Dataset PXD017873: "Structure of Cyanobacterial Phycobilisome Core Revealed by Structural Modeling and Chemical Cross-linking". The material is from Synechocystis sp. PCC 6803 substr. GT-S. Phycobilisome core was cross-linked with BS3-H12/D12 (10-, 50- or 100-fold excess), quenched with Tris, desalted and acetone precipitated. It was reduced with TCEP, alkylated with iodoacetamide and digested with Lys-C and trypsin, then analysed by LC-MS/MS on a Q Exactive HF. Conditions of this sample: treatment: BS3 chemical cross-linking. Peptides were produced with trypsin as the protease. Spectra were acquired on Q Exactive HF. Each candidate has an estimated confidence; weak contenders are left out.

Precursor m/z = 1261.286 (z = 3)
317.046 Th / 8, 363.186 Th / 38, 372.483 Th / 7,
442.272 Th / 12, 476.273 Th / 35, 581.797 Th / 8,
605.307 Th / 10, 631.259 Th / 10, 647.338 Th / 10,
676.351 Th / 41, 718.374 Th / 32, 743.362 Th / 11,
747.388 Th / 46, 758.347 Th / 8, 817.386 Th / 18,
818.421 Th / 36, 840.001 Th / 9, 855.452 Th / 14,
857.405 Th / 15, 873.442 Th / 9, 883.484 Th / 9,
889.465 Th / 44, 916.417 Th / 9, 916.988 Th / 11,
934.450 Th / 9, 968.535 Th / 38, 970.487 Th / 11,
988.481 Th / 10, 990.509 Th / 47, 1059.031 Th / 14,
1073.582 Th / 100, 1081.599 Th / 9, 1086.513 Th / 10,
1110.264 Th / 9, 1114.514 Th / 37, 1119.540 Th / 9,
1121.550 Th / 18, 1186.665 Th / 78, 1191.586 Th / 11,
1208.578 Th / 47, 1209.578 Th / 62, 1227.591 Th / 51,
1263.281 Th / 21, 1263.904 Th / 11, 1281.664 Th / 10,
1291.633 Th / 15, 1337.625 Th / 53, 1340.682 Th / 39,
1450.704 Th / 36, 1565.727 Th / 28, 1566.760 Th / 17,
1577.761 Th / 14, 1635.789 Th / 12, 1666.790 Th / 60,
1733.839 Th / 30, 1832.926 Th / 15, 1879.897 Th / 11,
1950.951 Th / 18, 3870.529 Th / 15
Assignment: VAFTDLATDGGNTEALGVVANVTDLESMTAAAAEITDK
Estimated probability: 99%
Could also be: none
Modifications: none
Theoretical neutral mass: 3780.8251 Da
Bonds covered: 19 of 37
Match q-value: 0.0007
Protein match: Acetoacetyl-CoA reductase (phaB, P73826)
Taxon: Synechocystis sp.
What each peak is: 363.186 y3; 476.273 y4; 605.307 y5; 676.351 y6; 747.388 y7; 818.421 y8; 889.465 y9; 990.509 y10; 1121.550 y11; 1208.578 y12; 1337.625 y13; 1450.704 y14; 1565.727 y15; 1666.790 y16; 1879.897 y18; 1950.951 y19; 647.338 b6; 718.374 b7; 934.450 b9; 1209.578 y12 13C